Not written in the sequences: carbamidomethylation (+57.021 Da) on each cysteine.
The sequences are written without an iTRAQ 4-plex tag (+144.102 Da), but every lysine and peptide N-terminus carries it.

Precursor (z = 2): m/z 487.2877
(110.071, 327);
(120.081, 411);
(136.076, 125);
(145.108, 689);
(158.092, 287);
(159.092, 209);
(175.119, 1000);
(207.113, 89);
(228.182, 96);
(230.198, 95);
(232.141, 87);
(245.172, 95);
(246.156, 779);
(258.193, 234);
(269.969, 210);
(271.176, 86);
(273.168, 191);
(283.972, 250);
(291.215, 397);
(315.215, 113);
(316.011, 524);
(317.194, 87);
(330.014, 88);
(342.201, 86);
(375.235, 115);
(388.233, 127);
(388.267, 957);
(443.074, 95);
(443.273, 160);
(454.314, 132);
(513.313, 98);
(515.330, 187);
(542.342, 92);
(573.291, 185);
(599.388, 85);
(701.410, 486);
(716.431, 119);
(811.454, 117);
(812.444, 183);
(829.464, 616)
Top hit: QWGGLLR (good)
PTMs: only the fixed ones | Monoisotopic mass: 972.5627 Da | Error: -1.9 ppm | Matched intensity: 33% | Protein match: Phospholipid scramblase 3 (Plscr3, Q9JIZ9) | Protein positions: 240-246 | Organism: Mus musculus | Measured neutral mass: 972.561 Da | Residues whose order the peaks leave open: none
Marked peaks: 175.119 y1; 515.330 y5; 701.410 y6; 273.168 b1; 573.291 b4; 158.092 y1-NH3; 271.176 y2-NH3; 245.172 a1; 159.092 W immonium; 145.108 tag ion

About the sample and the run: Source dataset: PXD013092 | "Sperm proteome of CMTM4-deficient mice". Sample origin: Mus musculus. The protease used was trypsin. Spectrometer: Q Exactive.